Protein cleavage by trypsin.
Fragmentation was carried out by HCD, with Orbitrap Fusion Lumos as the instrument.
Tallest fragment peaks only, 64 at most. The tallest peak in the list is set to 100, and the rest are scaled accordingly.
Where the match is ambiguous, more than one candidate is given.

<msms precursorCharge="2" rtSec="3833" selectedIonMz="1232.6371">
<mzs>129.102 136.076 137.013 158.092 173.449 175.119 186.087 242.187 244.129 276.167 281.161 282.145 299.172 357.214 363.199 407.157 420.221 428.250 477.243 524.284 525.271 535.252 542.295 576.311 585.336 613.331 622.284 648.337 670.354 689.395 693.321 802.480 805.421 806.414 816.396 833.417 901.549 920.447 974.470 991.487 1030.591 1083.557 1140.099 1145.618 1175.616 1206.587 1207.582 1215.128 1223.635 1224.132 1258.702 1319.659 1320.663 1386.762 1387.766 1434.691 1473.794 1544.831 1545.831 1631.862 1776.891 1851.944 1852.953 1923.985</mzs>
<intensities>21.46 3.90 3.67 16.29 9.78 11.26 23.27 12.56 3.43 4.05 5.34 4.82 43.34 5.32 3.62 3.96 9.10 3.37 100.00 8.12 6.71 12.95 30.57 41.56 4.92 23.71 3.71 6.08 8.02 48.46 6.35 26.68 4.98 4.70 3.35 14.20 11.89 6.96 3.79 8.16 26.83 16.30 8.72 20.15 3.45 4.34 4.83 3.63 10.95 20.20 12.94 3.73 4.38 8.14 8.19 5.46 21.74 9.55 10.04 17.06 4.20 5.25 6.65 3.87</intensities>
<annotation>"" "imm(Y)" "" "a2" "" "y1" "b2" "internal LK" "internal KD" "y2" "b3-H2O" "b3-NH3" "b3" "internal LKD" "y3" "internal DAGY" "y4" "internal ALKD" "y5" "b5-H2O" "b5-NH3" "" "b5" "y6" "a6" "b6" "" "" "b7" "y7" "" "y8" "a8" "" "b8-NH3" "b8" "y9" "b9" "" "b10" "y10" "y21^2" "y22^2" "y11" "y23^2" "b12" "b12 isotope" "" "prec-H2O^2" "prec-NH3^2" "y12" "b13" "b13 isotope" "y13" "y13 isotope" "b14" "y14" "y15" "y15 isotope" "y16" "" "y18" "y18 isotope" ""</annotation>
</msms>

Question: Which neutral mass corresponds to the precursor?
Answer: Subtract 1.00728 from the m/z and multiply the result by 2: 2463.260 Da.

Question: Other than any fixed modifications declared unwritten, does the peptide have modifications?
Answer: None.

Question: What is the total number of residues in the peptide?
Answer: 24 residues.

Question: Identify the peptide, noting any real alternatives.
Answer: {"NALKDAGYSASQIDEVILVGGSTR": 0.99}

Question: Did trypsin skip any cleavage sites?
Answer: 1, on the C-terminal side of K4.